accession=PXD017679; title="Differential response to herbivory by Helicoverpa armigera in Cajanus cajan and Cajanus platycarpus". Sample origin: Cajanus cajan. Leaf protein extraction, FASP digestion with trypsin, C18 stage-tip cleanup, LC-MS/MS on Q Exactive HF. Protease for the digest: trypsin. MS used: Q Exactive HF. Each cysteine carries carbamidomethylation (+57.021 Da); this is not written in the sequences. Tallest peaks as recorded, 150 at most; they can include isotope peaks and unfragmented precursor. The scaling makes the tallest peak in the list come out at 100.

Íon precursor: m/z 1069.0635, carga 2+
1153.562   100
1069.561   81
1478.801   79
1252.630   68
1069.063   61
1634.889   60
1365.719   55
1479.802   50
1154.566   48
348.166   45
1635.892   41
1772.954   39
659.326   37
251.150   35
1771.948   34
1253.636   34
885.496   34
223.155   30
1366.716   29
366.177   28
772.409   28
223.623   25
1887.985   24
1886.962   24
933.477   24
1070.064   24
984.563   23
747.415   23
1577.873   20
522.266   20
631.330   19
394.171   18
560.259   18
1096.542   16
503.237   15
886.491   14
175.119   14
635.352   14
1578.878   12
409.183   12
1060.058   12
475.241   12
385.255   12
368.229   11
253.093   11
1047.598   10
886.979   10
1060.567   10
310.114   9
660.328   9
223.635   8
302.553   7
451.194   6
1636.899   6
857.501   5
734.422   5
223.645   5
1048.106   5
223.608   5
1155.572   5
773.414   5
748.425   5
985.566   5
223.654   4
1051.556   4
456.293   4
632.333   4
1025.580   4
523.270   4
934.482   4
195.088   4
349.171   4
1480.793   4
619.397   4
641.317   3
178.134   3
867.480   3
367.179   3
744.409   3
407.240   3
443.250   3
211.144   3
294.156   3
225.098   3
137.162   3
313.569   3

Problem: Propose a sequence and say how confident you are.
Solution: HLDHGVLLVGYGEGAYAPIR
Reliability: 99%

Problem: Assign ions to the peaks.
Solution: 1153.562 y11; 1069.561 precursor^2 M+1; 1478.801 y14; 1252.630 y12; 1069.063 precursor^2; 1634.889 y16; 1365.719 y13; 1479.802 y14 M+1; 1154.566 y11 M+1; 348.166 b3-H2O; 1635.892 y16 M+1; 1772.954 y17 M+1; 659.326 b6; 251.150 b2; 1771.948 y17; 1253.636 y12 M+1; 885.496 b8; 223.155 a2; 1366.716 y13 M+1; 366.177 b3; 772.409 b7; 1886.962 y18; 933.477 y9; 1070.064 precursor^2 M+2; 984.563 b9; 747.415 y7; 1577.873 y15; 631.330 a6; 560.259 b5; 1096.542 y10; 503.237 b4; 175.119 y1; 1578.878 y15 M+1; 409.183 internal-DHGV; 1060.058 precursor-H2O^2; 475.241 a4; 385.255 y3; 368.229 y3-NH3; 253.093 internal-DH; 1060.567 precursor-H2O^2 M+1; 310.114 internal-DHG; 660.328 b6 M+1; 1636.899 y16 M+2; 857.501 a8; 1155.572 y11 M+2; 773.414 b7 M+1; 748.425 y7 M+1; 985.566 b9 M+1; 456.293 y4; 632.333 a6 M+1; 934.482 y9 M+1; 195.088 internal-HG; 349.171 b3-H2O M+1; 641.317 b6-H2O; 867.480 b8-H2O; 367.179 b3 M+1; 407.240 internal-HGVL; 211.144 internal-PI; 294.156 internal-HGV; 225.098 internal-DH-CO

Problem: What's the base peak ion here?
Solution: You are looking at y11 at m/z 1153.562, which corresponds to the last 11 residues (GYGEGAYAPIR), charge 1+.

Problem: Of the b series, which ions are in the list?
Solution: b2, b3, b4, b5, b6, b7, b8 and b9.